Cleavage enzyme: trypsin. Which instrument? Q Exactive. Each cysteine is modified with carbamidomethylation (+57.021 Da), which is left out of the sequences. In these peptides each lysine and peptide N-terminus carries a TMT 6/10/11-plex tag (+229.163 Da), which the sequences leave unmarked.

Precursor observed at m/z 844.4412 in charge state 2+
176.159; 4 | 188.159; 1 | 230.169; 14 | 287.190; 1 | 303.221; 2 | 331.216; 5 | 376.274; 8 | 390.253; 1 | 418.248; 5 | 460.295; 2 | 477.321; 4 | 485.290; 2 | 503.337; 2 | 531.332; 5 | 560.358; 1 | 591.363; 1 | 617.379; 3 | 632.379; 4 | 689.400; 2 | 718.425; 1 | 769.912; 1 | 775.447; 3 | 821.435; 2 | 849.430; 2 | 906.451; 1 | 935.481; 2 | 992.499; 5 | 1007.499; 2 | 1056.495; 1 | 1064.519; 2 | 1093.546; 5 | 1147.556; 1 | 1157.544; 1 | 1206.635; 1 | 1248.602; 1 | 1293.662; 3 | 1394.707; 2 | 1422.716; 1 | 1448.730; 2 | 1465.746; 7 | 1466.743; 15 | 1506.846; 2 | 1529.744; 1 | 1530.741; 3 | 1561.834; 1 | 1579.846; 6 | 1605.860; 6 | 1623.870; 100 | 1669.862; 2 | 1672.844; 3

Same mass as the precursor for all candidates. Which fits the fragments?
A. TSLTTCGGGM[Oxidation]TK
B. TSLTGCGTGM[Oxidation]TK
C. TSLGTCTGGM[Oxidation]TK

B fits best. Ion types: b and y; matched: 10 for A, 13 for B and 10 for C.

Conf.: secure, 99%
Assigned peaks: 230.169: whole tag | 303.221: a1 | 331.216: b1 | 376.274: y1 | 390.253: a2 | 418.248: b2 | 460.295: y2-17 | 477.321: y2 | 503.337: a3 | 531.332: b3 | 560.358: y3-64 | 617.379: y4-64 | 632.379: b4 | 689.400: b5 | 718.425: y5-64 | 775.447: y6-64 | 821.435: y6-18 | 849.430: b6 | 906.451: b7 | 935.481: y7-64 | 992.499: y8-64 | 1007.499: b8 | 1056.495: y8 | 1064.519: b9 | 1093.546: y9-64 | 1147.556: b10-64 | 1157.544: y9 | 1206.635: y10-64 | 1248.602: b11-64 | 1293.662: y11-64